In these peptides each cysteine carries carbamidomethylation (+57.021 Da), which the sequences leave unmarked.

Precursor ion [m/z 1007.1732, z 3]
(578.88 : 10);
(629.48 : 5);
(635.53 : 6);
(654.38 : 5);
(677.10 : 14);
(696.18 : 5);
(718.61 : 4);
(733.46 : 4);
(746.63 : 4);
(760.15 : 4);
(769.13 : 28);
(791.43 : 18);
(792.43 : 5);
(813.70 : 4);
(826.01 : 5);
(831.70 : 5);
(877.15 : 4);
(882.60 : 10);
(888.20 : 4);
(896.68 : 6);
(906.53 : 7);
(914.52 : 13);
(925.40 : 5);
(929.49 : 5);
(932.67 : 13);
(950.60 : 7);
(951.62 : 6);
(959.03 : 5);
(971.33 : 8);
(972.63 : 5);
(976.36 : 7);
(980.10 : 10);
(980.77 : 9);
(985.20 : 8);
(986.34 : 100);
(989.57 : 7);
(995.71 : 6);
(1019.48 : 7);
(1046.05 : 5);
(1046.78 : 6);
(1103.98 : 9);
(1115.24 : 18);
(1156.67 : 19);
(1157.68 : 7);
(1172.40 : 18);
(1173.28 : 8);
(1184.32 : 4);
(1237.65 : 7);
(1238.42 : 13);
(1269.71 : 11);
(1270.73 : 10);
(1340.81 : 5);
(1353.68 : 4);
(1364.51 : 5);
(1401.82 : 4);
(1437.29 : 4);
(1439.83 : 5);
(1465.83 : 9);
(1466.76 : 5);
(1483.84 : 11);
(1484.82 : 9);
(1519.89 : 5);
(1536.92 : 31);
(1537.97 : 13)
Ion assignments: 1536.92 -> y14+; 769.13 -> y14++; 1156.67 -> y10+; 1115.24 -> b20++; 1172.40 -> y21++; 791.43 -> y7+; 677.10 -> b12-H2O++; 932.67 -> y17++ or b17++; 1537.97 -> y14+ M+1; 1269.71 -> y11+ or b11+; 1483.84 -> b13+; 882.60 -> y24+++; 578.88 -> b10++ or y10++; 1465.83 -> b13-H2O+; 1484.82 -> b13+ M+1; 980.77 -> y18-H2O++; 1103.98 -> y20++; 989.57 -> y18++; 1157.68 -> y10+ M+1; 1237.65 -> y22++; 906.53 -> y8+; 792.43 -> y7+ M+1; 1519.89 -> y14-NH3+; 654.38 -> y6+; 929.49 -> b8+; 1439.83 -> y13+; 1340.81 -> y12+; 1353.68 -> b12-NH3+
Sequence: M[Oxidation]VEGLMHDLNITIPVAIHLDHGSSFEK (0.75); MVEGLM[Oxidation]HDLNITIPVAIHLDHGSSFEK (0.25)
Protein match: Fructose-bisphosphate aldolase (fba, P67477)
Location: 66-92
Neutral mass: 3018.498 Da

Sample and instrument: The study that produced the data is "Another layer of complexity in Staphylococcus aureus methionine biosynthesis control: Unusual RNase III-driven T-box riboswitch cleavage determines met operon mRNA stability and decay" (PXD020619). The biological source of the sample is Staphylococcus aureus subsp. aureus str. Newman. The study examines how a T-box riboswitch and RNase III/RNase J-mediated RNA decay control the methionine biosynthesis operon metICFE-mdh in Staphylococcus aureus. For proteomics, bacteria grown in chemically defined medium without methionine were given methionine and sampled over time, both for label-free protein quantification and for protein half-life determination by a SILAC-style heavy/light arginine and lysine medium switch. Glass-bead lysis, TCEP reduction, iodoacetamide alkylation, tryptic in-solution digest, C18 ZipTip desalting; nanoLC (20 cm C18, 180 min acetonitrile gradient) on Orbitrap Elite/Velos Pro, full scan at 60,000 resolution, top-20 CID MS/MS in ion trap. Sample conditions: strain: Newman; material: cells; medium: chemically defined medium without methionine; treatment: methionine addition after methionine deprivation; dose: 10 mM methionine; time: 240 min after methionine addition; method: Orbitrap Elite, label-free. Digestion of the proteins employed trypsin. The peptide ions were fragmented by CID. Fragment m/z values are accurate only to about 0.5.